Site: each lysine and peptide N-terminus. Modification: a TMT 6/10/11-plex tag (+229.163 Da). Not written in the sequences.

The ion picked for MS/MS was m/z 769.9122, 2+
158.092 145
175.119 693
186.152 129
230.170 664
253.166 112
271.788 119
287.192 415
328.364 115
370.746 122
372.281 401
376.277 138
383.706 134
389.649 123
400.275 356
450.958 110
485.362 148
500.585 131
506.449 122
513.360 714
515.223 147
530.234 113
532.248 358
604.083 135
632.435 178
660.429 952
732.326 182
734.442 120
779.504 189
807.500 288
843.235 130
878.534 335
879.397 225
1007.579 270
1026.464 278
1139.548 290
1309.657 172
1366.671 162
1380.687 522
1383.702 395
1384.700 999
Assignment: GLLFFAENQDR, 99%
Modifications: only the fixed ones
Calculated monoisotopic mass: 1537.8092 Da
Bonds covered: 8 of 10
Measured neutral mass: 1537.810 Da
Ions assigned: 158.092 y1-17, 175.119 y1, 230.170 whole tag, 287.192 b1, 372.281 a2, 400.275 b2, 485.362 a3, 513.360 b3, 515.223 y4-17, 532.248 y4, 632.435 a4, 660.429 b4, 732.326 y6, 779.504 a5, 807.500 b5, 878.534 b6, 879.397 y7, 1007.579 b7, 1026.464 y8, 1139.548 y9

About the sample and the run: Organism(s): Canis lupus familiaris. Time-resolved APEX2 proximity proteomics of ZO-1 in MDCK-II cells after a calcium switch, to follow how tight junction composition changes during belt assembly. Samples are compared with the calcium-depleted state (time zero) using TMT10plex labelling. Experimental condition: strain: MDCK-II. The digestion used trypsin. Tandem mass spectra were obtained on Orbitrap Fusion Lumos.